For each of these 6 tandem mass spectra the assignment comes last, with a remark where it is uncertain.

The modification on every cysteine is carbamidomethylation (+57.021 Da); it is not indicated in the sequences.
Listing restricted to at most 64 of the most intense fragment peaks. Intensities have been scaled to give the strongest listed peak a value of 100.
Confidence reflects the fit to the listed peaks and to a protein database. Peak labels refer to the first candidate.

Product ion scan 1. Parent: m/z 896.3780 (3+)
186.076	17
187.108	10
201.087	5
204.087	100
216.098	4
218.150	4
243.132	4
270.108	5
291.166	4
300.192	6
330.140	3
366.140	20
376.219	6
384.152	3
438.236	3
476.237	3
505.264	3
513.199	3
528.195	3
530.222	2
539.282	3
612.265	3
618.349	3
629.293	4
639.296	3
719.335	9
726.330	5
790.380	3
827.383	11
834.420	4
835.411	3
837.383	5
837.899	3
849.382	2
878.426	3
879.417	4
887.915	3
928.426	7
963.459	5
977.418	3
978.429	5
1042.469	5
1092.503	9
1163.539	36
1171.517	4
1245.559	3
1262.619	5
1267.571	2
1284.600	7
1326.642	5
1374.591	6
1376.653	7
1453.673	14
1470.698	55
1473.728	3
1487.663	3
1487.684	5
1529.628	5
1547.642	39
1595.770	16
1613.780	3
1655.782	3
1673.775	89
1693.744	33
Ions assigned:
* 204.087 = HexNAc
* 1673.775 = Y1
* 1470.698 = Y0
* 366.140 = HexHexNAc
* 186.076 = HexNAc-H2O
* 827.383 = y_7
* 187.108 = b_2
* 1284.600 = y_11
* 928.426 = y_8
* 300.192 = b_3
* 837.383 = Y1++
* 726.330 = y_6
* 201.087 = internal EA
* 1042.469 = y_9
* 216.098 = internal NT
* 218.150 = y_2
* 1171.517 = y_10
* 243.132 = internal LE
* 476.237 = y_4
* 639.296 = y_5
* 528.195 = Hex2HexNAc
* 1267.571 = y_11-NH3
Top hit: SVLEN[Glycan:HexNAc2Hex5]TTSYEEAK
Conf.: 90%

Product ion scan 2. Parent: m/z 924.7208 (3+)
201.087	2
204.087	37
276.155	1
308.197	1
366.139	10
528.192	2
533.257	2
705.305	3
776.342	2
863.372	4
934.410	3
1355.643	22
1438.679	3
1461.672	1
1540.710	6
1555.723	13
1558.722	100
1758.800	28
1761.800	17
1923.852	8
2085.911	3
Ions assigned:
* 204.087 = HexNAc
* 1758.800 = Y1
* 1355.643 = y_13
* 1555.723 = Y0
* 366.139 = HexHexNAc
* 863.372 = y_8
* 705.305 = y_6
* 934.410 = y_9
* 201.087 = b_2
* 533.257 = y_4
* 528.192 = Hex2HexNAc
* 776.342 = y_7
* 276.155 = y_2
* 308.197 = internal PPL
Top hit: AEPPLN[Glycan:HexNAc2Hex5]ASAGDQEEK
Conf.: 90%

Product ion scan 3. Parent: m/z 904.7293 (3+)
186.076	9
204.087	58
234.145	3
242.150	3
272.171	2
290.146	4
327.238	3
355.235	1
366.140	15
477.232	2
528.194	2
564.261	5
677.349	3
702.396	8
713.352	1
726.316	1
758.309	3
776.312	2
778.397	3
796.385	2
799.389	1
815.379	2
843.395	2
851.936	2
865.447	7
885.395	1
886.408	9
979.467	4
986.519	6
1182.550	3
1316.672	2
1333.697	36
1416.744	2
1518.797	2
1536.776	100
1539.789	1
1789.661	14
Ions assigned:
* 1536.776 = Y1
* 204.087 = HexNAc
* 1333.697 = Y0
* 366.140 = HexHexNAc
* 186.076 = HexNAc-H2O
* 564.261 = y_5
* 979.467 = y_9
* 242.150 = b_3
* 778.397 = y_7
* 327.238 = a_4
* 677.349 = y_6
* 234.145 = y_2
* 528.194 = Hex2HexNAc
* 477.232 = y_4
* 355.235 = b_4
Top hit: LGAINSTLSNESK, carrying an N-glycan of composition HexNAc2Hex6 (+1378.476 Da) at an undetermined site
Conf.: 90%

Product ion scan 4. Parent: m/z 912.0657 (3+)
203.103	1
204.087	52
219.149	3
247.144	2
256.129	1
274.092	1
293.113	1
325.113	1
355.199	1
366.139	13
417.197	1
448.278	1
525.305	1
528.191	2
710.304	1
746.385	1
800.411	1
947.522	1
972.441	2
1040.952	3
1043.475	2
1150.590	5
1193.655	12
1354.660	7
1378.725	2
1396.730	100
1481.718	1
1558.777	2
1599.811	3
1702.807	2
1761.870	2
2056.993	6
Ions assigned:
* 1396.730 = Y1
* 204.087 = HexNAc
* 366.139 = HexHexNAc
* 1193.655 = Y0
* 1599.811 = Y2
* 219.149 = a_2
* 1761.870 = Y3
* 247.144 = b_2
* 528.191 = Hex2HexNAc
* 1043.475 = Y5++
* 203.103 = internal TT
* 448.278 = y_4
* 800.411 = Y2++
* 746.385 = b_7
* 947.522 = y_9
Top hit: VFGSQN[Glycan:HexNAc2Hex7]LTTVK
Conf.: 90%

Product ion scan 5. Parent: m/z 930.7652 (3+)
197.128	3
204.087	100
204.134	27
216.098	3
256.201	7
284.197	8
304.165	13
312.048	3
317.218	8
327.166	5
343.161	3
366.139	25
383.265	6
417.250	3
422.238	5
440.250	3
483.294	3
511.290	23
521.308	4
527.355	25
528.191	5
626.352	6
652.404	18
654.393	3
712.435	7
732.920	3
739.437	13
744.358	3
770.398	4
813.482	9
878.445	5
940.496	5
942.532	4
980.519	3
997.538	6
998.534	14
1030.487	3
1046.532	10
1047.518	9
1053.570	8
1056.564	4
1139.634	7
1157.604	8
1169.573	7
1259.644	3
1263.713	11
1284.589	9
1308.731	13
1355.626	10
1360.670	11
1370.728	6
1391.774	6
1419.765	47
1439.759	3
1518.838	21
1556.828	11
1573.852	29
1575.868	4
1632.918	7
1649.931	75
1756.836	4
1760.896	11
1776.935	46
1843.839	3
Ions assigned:
* 204.087 = HexNAc
* 1776.935 = Y1
* 1573.852 = Y0
* 204.134 = y_2
* 366.139 = HexHexNAc
* 527.355 = y_5
* 304.165 = b_3
* 813.482 = y_8
* 1047.518 = b_10
* 284.197 = internal LIG
* 317.218 = y_3
* 712.435 = y_7
* 1370.728 = b_13
* 528.191 = Hex2HexNAc
* 942.532 = y_9
* 1056.564 = y_10
* 1030.487 = b_10-NH3
* 216.098 = internal TN
* 744.358 = b_7-NH3
* 417.250 = b_4
Top hit: GVFITN[Glycan:HexNAc2Hex5]ETGQPLIGK
Conf.: 90%

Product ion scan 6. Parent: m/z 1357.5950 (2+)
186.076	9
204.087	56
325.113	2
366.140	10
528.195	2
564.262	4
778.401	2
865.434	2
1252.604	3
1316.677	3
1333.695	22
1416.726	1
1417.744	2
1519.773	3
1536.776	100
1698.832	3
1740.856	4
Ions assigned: none
Top hit: none found

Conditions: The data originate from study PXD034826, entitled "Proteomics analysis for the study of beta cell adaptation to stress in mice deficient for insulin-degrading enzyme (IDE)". Taxonomy: Mus musculus. Digestion protease: trypsin. Data were collected on timsTOF. Fragment m/z values are singly charged equivalents where a charge could be assigned, and as recorded otherwise.